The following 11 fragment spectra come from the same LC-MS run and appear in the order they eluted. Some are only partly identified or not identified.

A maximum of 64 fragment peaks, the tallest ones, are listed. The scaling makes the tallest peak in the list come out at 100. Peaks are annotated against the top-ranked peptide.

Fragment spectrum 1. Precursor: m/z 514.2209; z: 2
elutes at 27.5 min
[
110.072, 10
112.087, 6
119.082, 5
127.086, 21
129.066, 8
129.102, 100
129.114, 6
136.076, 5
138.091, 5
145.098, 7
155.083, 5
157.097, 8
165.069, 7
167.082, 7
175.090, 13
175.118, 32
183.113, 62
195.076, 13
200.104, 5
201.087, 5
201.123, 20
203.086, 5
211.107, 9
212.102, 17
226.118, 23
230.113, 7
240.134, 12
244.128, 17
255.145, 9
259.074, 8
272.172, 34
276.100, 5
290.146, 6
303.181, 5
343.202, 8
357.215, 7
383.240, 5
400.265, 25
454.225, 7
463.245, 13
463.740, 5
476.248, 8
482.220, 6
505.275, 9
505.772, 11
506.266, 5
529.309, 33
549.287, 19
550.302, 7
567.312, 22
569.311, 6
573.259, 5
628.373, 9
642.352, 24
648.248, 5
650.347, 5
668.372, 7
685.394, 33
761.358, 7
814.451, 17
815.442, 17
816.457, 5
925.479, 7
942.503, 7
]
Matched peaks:
* 175.118 = y1
* 549.287 = y4
* 175.090 = a2
* 761.358 = y6-64
* 129.114 = imm R
* 482.220 = parent-64^2
* 112.087 = imm R-17
* 203.086 = b2
* 136.076 = imm Y
Call: AMEM(+15.99)PNYR
Conf.: 90%
Theoretical neutral mass: 1026.4263 Da
Error: +0.9 ppm
Share of listed intensity explained: 12%
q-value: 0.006
Observed mass: 1026.427 Da

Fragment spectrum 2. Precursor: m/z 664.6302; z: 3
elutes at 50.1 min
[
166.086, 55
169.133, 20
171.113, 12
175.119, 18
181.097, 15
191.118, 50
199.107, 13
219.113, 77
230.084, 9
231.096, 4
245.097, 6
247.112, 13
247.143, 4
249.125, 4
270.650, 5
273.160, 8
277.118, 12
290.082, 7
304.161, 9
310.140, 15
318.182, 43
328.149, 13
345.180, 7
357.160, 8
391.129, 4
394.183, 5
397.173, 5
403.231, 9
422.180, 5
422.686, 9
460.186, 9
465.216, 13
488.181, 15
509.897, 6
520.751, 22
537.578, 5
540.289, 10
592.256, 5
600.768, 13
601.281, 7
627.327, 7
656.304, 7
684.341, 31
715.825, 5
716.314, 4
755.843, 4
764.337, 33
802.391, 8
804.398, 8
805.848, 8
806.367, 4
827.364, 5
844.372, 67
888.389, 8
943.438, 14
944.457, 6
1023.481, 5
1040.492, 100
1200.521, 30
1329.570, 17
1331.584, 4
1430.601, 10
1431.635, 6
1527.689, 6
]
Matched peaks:
* 1040.492 = y9
* 219.113 = b2
* 844.372 = y7
* 191.118 = a2
* 318.182 = b3
* 764.337 = y13^2
* 684.341 = y6
* 1200.521 = y10
* 520.751 = y9^2
* 175.119 = y1
* 1329.570 = y11
* 488.181 = int(PTEC(+57.02))
* 181.097 = int(PT-18)
* 310.140 = int(PTE-18)
* 943.438 = y8
* 328.149 = int(PTE)
* 465.216 = b4
* 199.107 = int(PT)
* 247.112 = int(VM(+15.99))
* 600.768 = y10^2
* 171.113 = int(PT-28)
* 540.289 = y4
* 1430.601 = y12
* 422.686 = y7^2
* 304.161 = y2
* 403.231 = y3
* 357.160 = int(C(+57.02)PV)
* 888.389 = b8-64
* 627.327 = y5
* 290.082 = int(EC(+57.02))
* 245.097 = int(M(+15.99)P)
* 1023.481 = y9-17
* 592.256 = y10-17^2
* 270.650 = y4^2
* 391.129 = int(TEC(+57.02))
* 231.096 = int(TE)
* 247.143 = int(FV)
Call: AFVM(+15.99)PTEC(+57.02)PVC(+57.02)GSHVER
Conf.: 99%
Theoretical neutral mass: 1990.8699 Da
Error: -0.6 ppm
Share of listed intensity explained: 76%
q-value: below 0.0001
Observed mass: 1990.869 Da

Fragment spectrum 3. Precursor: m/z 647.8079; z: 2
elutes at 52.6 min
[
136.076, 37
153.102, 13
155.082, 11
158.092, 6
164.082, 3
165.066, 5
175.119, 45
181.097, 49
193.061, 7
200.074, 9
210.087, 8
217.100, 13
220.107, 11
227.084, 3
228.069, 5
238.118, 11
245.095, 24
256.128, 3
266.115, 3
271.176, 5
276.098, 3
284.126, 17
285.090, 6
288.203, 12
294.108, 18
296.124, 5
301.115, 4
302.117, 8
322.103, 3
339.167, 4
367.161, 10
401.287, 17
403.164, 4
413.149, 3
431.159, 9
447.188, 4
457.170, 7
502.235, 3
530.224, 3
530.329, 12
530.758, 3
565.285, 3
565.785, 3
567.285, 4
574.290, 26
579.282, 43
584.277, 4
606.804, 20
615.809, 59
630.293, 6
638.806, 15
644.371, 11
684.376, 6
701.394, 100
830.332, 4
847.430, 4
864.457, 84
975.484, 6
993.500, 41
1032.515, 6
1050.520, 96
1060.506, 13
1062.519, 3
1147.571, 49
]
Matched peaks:
* 701.394 = y6
* 1050.520 = y9
* 864.457 = y7
* 615.809 = parent-64^2
* 181.097 = b2-64
* 1147.571 = y10
* 175.119 = y1
* 993.500 = y8
* 136.076 = imm Y
* 574.290 = y10^2
* 245.095 = b2
* 284.126 = int(PGE)
* 401.287 = y3
* 638.806 = parent-18^2
* 217.100 = a2
* 530.329 = y4
* 288.203 = y2
* 155.082 = int(PG)
* 238.118 = b3-64
* 644.371 = y5
* 367.161 = b4-64
* 431.159 = b4
* 302.117 = b3
* 158.092 = y1-17
* 1032.515 = y9-18
* 975.484 = y8-18
* 271.176 = y2-17
* 847.430 = y7-17
* 403.164 = a4
* 447.188 = int(PGEY)
* 301.115 = int(GNE)
* 830.332 = b8-64
* 565.785 = y10-18^2 M+1
* 565.285 = y10-18^2
* 530.224 = b5-64
* 266.115 = int(PGE-18)
* 227.084 = b2-18
* 413.149 = b4-18
Call: M(+15.99)PGEYGNELLR
Conf.: 99%
Theoretical neutral mass: 1293.6023 Da
Error: -0.8 ppm
Share of listed intensity explained: 79%
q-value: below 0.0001
Observed mass: 1293.601 Da

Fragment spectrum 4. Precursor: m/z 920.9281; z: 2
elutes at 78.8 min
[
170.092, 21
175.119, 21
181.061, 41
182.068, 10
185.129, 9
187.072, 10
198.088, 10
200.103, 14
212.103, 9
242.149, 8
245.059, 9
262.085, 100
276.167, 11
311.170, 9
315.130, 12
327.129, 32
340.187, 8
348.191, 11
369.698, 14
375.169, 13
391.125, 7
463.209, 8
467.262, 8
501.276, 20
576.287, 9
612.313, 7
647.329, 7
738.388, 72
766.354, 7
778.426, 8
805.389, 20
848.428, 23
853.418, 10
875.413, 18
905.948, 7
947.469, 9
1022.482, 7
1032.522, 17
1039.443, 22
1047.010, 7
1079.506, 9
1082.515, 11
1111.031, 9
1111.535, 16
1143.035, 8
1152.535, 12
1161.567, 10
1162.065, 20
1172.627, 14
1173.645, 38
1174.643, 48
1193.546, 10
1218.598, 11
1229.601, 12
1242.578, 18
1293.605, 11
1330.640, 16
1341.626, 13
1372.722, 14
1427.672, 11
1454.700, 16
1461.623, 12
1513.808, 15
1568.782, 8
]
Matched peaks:
* 1039.443 = y9
* 175.119 = y1
* 315.130 = b3
* 1152.535 = y10
* 1427.672 = y12
* 187.072 = b2
* 766.354 = y6
Call: GEQVFQIGSESFNNER
Conf.: 90%
Theoretical neutral mass: 1839.8388 Da
Error: +1.6 ppm
Share of listed intensity explained: 9%
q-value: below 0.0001
Observed mass: 1839.842 Da

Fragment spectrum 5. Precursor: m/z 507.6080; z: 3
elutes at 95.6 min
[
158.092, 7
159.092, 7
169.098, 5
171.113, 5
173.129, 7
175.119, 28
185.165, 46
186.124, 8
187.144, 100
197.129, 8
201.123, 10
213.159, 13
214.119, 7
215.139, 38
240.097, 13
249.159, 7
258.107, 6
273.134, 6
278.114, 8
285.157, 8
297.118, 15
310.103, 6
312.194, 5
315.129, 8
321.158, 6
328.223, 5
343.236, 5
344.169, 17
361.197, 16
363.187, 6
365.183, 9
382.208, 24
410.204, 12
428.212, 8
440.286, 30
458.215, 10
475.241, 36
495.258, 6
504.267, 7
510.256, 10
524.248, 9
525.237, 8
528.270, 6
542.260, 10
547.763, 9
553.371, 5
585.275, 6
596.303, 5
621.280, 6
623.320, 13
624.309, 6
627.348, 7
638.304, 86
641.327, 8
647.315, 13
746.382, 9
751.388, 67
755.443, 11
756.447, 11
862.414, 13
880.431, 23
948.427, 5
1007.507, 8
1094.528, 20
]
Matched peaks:
* 187.144 = a2
* 215.139 = b2
* 1094.528 = y10
* 647.315 = y5
* 510.256 = y4
* 547.763 = y10^2
* 746.382 = y6
* 365.183 = y6-17^2
* 197.129 = b2-18
* 363.187 = y3
* 328.223 = b3
Call: TLLVSGGFVHFTDK
Conf.: 99%
Theoretical neutral mass: 1519.8035 Da
Error: -0.9 ppm
Share of listed intensity explained: 24%
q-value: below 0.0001
Observed mass: 1519.802 Da
Likely also present: EQGINVEIYNWR [z=3] - y1 175.119, b2 258.107, b3 315.129, y2 361.197, b4 428.212, y3 475.241, b5 542.260, y4 638.304, b6 641.327, y5 751.388, y6 880.431

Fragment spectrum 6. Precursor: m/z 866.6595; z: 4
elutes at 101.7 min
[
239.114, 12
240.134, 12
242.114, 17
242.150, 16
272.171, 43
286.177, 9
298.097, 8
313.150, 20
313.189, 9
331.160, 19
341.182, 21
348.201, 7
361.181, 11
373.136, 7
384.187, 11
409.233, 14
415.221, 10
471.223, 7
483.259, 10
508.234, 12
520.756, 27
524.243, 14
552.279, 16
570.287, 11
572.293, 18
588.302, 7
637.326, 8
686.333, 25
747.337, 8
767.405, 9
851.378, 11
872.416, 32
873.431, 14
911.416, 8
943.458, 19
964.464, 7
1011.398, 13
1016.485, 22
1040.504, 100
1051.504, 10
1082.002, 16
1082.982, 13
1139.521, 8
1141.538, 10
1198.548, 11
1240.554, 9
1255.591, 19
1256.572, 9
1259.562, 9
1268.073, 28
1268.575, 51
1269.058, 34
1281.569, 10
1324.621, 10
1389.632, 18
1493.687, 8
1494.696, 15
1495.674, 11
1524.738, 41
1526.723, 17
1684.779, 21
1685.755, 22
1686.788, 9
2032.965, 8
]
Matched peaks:
* 1040.504 = y8
* 1268.575 = y22^2 M+1
* 272.171 = y2
* 1524.738 = y13
* 872.416 = y6
* 1268.073 = y22^2
* 520.756 = y8^2
* 686.333 = y5
* 1016.485 = y17^2
* 1684.779 = y14
* 313.150 = b3-18
* 1255.591 = y10
* 943.458 = y7
* 331.160 = b3
* 572.293 = y4
* 1389.632 = b26^2
* 1082.002 = y18^2
* 409.233 = y3
* 508.234 = int(PLHC(+57.02))
* 570.287 = b6-18
* 384.187 = b4-18
* 1324.621 = y23^2
* 415.221 = int(SVVE)
* 1141.538 = y9
* 286.177 = int(SVV)
* 1259.562 = y22-17^2
* 298.097 = int(HC(+57.02))
* 911.416 = y15^2
* 1139.521 = y19^2
* 588.302 = b6
* 373.136 = int(GAED)
* 471.223 = b5-18
* 348.201 = int(PLH)
Call: TQTASVVEIGAEDMPLHC(+57.02)PTANTPAWNYHPR
Conf.: 99%
Theoretical neutral mass: 3462.6085 Da
Error: +0.1 ppm
Share of listed intensity explained: 63%
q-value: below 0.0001
Observed mass: 3462.609 Da
Likely also present: AVAFM(+15.99)M(+15.99)DDALLYGER [z=2] - b3 242.150, y3 361.181, y4 524.243, y5 637.326, y9 1051.504, y10 1198.548

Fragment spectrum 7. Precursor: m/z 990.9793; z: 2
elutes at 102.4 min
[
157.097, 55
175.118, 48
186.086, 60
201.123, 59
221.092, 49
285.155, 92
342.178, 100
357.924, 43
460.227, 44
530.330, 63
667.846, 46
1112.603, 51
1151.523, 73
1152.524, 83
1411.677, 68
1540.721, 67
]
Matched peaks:
* 342.178 = b4
* 285.155 = b3
* 1152.524 = y10 M+1
* 1151.523 = y10
* 1411.677 = y12
* 1540.721 = y13
* 530.330 = y5
* 186.086 = int(QG)
* 157.097 = b2
Call: GVQGVEFIC(+57.02)MNTDAQALK
Conf.: 90%
Theoretical neutral mass: 1979.9445 Da
Error: -0.2 ppm
Share of listed intensity explained: 66%
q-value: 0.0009
Observed mass: 1979.944 Da

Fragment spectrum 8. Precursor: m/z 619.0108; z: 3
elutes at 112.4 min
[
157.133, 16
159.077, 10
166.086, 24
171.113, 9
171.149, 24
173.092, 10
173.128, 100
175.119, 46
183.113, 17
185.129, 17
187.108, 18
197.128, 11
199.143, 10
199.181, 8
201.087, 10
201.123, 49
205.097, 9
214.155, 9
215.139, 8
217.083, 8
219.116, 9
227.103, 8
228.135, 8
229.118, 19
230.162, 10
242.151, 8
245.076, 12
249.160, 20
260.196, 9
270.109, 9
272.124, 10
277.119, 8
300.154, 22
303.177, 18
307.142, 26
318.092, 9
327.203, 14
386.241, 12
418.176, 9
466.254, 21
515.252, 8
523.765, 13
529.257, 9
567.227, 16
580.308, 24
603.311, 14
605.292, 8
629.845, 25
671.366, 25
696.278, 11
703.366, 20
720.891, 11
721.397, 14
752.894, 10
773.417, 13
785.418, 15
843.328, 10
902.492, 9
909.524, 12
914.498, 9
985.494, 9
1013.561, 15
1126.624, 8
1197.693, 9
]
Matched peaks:
* 173.128 = a2
* 201.123 = b2
* 671.366 = y7
* 183.113 = b2-18
* 1013.561 = y10
* 386.241 = y4
* 914.498 = y9
* 1197.693 = y12
* 242.151 = int(VAA)
Call: SIATDVAAIVDKGDLPAAK
Conf.: 90%
Theoretical neutral mass: 1854.0098 Da
Error: +0.4 ppm
Share of listed intensity explained: 25%
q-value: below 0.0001
Observed mass: 1854.011 Da

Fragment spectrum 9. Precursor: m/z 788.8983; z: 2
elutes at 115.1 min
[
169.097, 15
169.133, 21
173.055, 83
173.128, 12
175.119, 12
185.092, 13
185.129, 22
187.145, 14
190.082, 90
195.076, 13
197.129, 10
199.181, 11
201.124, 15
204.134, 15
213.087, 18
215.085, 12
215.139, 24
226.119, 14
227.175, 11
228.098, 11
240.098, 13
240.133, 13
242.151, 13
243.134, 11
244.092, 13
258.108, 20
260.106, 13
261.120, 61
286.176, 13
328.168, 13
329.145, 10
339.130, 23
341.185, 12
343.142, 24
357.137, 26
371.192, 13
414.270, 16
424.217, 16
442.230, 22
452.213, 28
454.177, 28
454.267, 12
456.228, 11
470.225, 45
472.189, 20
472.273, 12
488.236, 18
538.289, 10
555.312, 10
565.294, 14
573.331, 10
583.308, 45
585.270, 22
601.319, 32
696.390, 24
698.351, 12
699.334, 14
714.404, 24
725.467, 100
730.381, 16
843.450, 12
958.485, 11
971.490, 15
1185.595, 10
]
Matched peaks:
* 190.082 = y2
* 173.055 = y2-17
* 261.120 = y3
* 470.225 = b5-18
* 583.308 = b6-18
* 601.319 = b6
* 357.137 = b4-18
* 714.404 = b7
* 696.390 = b7-18
* 213.087 = b2-18
* 488.236 = b5
* 242.151 = int(IAG)
* 244.092 = y3-17
* 371.192 = int(IEQ)
* 286.176 = int(TIA)
* 843.450 = b8
Call: ETGSILIEQMTIAGN
Conf.: 99%
Theoretical neutral mass: 1575.7814 Da
Error: +0.4 ppm
Share of listed intensity explained: 40%
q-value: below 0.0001
Observed mass: 1575.782 Da

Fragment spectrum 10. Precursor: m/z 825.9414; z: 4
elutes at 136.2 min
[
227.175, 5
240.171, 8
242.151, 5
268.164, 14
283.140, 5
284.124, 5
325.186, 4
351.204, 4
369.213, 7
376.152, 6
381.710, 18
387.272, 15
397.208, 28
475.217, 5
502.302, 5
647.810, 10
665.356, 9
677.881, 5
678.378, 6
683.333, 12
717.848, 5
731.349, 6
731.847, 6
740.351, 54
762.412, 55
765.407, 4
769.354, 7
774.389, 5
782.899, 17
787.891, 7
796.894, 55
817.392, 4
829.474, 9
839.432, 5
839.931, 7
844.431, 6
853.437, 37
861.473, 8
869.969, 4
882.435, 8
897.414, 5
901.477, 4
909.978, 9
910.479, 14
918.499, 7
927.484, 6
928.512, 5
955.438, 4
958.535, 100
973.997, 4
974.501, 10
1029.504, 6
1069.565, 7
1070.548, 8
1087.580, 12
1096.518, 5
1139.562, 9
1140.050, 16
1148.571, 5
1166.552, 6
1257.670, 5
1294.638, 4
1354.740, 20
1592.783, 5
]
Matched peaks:
* 958.535 = y8
* 796.894 = b15^2
* 762.412 = y6
* 740.351 = b14^2
* 853.437 = b16^2
* 397.208 = int(PGLE)
* 1354.740 = y12
* 381.710 = y6^2
* 387.272 = y3
* 268.164 = int(PGL)
* 910.479 = b17^2 M+1
* 683.333 = b13^2
* 1087.580 = y9
* 647.810 = b12^2
* 909.978 = b17^2
* 665.356 = y5
* 1070.548 = y9-17
* 861.473 = y7
* 882.435 = b9
* 787.891 = b15-18^2
* 769.354 = b8
* 1069.565 = y9-18
* 678.378 = y12^2 M+1
* 1029.504 = b10
* 731.847 = b14-17^2
* 731.349 = b14-18^2
* 1166.552 = b11
* 844.431 = b16-18^2
* 376.152 = int(PYD)
* 227.175 = int(LL)
* 502.302 = y4
* 475.217 = int(VPYD)
* 283.140 = int(QPG)
* 677.881 = y12^2
* 242.151 = int(IQ)
* 1592.783 = b15
* 1148.571 = b11-18
* 1257.670 = y11
* 901.477 = b17-17^2
* 1294.638 = b12
* 973.997 = b18^2
Call: ASSDGHTLLFHQANILIQPGLEPVPYDVIR
Conf.: 99%
Theoretical neutral mass: 3299.7303 Da
Error: +1.9 ppm
Share of listed intensity explained: 80%
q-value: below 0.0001
Observed mass: 3299.736 Da

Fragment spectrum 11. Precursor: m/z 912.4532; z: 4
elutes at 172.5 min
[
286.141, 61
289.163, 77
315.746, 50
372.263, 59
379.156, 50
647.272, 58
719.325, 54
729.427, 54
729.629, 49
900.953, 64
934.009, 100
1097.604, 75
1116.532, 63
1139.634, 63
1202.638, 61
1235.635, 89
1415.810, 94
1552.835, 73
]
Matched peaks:
* 1415.810 = y12
* 1235.635 = y21^2
* 1097.604 = y19^2
* 1552.835 = y13
* 1116.532 = b20^2
* 286.141 = b3
* 372.263 = y3
* 647.272 = b6-17
Call: VGETYNVGGWNEM(+15.99)TNLDVVHTIC(+57.02)SLLDQLKPK
Conf.: 60%
Close rivals: something unlisted, probability 40%
Observed mass: 3645.784 Da

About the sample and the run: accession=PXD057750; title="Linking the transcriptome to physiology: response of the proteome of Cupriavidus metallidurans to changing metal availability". Source species: Cupriavidus metallidurans CH34. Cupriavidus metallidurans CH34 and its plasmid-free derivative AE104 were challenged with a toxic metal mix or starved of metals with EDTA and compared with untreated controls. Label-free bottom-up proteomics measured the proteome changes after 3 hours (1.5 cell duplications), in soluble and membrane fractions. Experimental condition: medium: Tris-buffered mineral salt medium with sodium gluconate. Cleaved with trypsin. Precursors were fragmented using HCD; instrument: Orbitrap Exploris 480.